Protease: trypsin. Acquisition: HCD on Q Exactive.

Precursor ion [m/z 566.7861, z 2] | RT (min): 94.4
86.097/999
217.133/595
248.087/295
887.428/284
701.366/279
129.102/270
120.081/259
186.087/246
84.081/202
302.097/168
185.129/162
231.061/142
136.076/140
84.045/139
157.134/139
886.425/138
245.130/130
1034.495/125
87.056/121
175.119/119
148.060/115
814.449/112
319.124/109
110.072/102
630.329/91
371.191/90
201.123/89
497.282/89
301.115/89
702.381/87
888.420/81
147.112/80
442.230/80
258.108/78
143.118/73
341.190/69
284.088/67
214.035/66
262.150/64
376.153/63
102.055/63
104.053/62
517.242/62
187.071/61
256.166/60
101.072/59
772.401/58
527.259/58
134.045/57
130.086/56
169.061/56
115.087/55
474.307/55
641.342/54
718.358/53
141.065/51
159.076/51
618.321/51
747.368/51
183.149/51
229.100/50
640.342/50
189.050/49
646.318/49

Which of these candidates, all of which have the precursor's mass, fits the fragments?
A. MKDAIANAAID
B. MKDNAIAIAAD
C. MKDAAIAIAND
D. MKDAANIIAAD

Option C: MKDAAIAIAND. Counting the matched b and y ions gives 2 for A, 1 for B, 7 for C and 2 for D.

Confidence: near certain
Interpreted peaks: imm(K-NH3) (84.081) | imm(L/I) (86.097) | imm(N) (87.056) | imm(M) (104.053) | y1 (134.045) | y2-NH3 (231.061) | y2 (248.087) | AAI internal (256.166) | DAA internal (258.108) | y3-H2O (301.115) | y3-NH3 (302.097) | y3 (319.124) | DAAI internal (371.191) | b5 (517.242) | b6 (630.329) | b7 (701.366) | b8 (814.449)